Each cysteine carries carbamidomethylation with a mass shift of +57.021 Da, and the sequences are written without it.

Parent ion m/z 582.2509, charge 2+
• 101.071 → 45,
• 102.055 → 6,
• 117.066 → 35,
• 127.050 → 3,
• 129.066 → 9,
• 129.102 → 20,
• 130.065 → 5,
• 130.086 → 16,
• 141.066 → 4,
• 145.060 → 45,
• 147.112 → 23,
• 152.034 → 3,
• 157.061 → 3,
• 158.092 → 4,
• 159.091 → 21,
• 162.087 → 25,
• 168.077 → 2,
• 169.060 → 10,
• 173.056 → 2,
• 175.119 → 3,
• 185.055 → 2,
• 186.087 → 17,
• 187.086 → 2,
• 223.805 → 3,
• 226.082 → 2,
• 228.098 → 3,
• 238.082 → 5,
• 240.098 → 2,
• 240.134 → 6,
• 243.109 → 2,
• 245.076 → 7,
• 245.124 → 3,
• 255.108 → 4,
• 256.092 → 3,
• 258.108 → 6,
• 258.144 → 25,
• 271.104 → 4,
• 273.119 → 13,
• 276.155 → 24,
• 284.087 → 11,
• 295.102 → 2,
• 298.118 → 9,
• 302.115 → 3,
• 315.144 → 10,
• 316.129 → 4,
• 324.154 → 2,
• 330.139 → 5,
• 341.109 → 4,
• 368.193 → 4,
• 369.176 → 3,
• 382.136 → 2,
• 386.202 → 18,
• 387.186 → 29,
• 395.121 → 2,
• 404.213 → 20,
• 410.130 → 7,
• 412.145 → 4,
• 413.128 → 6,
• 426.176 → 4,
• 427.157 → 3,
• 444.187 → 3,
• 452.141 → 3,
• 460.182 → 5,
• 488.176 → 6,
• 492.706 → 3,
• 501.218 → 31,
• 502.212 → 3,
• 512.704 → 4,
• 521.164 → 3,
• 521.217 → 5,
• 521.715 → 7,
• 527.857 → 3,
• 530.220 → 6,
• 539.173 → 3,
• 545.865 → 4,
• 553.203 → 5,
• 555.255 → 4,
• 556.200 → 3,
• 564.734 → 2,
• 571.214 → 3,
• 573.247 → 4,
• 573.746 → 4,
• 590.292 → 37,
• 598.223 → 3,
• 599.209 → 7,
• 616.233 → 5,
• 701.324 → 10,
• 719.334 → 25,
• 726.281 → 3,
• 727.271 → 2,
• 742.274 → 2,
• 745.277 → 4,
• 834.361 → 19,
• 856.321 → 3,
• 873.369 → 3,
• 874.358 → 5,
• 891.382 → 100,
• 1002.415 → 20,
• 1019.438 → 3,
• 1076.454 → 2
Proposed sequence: SGQGDEWQEK
Chance of being right: 99%
Calculated monoisotopic mass: 1162.4891 Da
Explained intensity: 76%
Backbone bonds with an ion: 9 of 9
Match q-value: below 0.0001
Residues whose order the peaks leave open: none
Peak assignments: imm Q (101.071); imm E (102.055); a2 (117.066); b2-H2O (127.050); y1-H2O (129.102); y1-NH3 (130.086); b2 (145.060); y1 (147.112); internal GQ-CO (158.092); imm W (159.091); internal GD (173.056); internal GQ (186.087); internal QE-H2O (240.098); internal GQG (243.109); internal DE (245.076); a3 (245.124); b3-H2O (255.108); b3-NH3 (256.092); internal QE (258.108); y2-H2O (258.144); b3 (273.119); y2 (276.155); internal EW-H2O (298.118); internal WQ (315.144); internal EW (316.129); b4 (330.139); y3-H2O (386.202); y3-NH3 (387.186); y3 (404.213); internal EWQ-H2O (426.176); b5-H2O (427.157); internal EWQ (444.187); internal GDEW (488.176); y8-H2O^2 (501.218); y9-NH3^2 (530.220); b6-H2O (556.200); prec-H2O^2 (573.247); prec-H2O^2 M+1 (573.746); y4 (590.292); y5-H2O (701.324); y5 (719.334); b7-H2O (742.274); y6 (834.361); y7-H2O (873.369); y7-NH3 (874.358); y7 (891.382); y8-NH3 (1002.415); y8 (1019.438); y9 (1076.454)

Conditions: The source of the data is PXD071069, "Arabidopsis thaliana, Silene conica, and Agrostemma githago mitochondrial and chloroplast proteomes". The sample: organism: Arabidopsis thaliana; strain: Col-0; material: purified chloroplasts from rosette leaves; time: about 9 weeks after sowing; medium: potting mix, short day (10 h light); extract: PreOmics iST lysis, S-trap tryptic digest. The proteins had been digested by trypsin. Instrument: Q Exactive HF, HCD.